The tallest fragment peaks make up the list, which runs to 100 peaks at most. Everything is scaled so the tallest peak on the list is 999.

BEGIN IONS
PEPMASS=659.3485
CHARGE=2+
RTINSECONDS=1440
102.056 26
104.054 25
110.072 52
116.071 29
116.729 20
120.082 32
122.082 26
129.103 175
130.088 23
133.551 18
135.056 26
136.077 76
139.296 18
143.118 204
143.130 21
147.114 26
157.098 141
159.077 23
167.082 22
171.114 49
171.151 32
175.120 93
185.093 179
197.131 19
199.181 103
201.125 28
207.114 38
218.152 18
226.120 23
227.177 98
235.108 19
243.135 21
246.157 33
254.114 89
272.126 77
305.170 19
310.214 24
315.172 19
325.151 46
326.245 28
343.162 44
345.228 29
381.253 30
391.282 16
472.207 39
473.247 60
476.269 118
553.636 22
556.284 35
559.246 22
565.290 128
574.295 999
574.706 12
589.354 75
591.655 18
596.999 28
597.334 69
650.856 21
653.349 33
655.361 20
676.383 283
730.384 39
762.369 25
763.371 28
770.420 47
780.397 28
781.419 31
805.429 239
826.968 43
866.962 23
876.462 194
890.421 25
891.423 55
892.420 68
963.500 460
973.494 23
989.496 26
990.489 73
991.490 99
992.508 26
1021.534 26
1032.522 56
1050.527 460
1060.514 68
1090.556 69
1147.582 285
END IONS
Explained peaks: y1 +R at 175.12, y2 +A at 246.16, y3 +V at 345.23, y4 +M at 476.27, y5 +I at 589.35, y6 +S at 676.38, y7 +E at 805.43, y8 +A at 876.46, y9 +S at 963.50, y10 +S at 1050.53, y11 +P at 1147.58, y11^2 at 574.30, b2 +GI at 171.11, y9-H2O^2 at 473.25, y10-H2O at 1032.52, y11-H2O^2 at 565.29, a2 at 143.12, int. PS-CO at 157.10, int. SA at 159.08, int. PS-H2O at 167.08, int. PS at 185.09, int. SI at 201.13, int. PSS-H2O at 254.11, int. PSS at 272.13, int. PSSA at 343.16, int. PSSAE at 472.21, imm(E) at 102.06, imm(M) at 104.05
Candidates, best first:
1. GIPSSAESIMVAR (prob. 99%)
Modified residues: none; Calculated monoisotopic mass: 1316.6758 Da; Precursor mass error: +5.0 ppm; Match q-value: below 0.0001; Source protein: Dihydroorotase (pyrC, A0A8S0W549); Species: Acididesulfobacillus acetoxydans; Observed mass: 1316.682 Da

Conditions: The sample under study is from Acididesulfobacillus acetoxydans. Experimental condition: strain: DSM 29876; material: cells; medium: anoxic basal medium with glycerol and yeast extract; time: mid-exponential phase; treatment: nitrate as electron acceptor (20 mM nitrate). Digestion: trypsin. The fragmentation method was HCD, and the measurements were made on Orbitrap Exploris 480.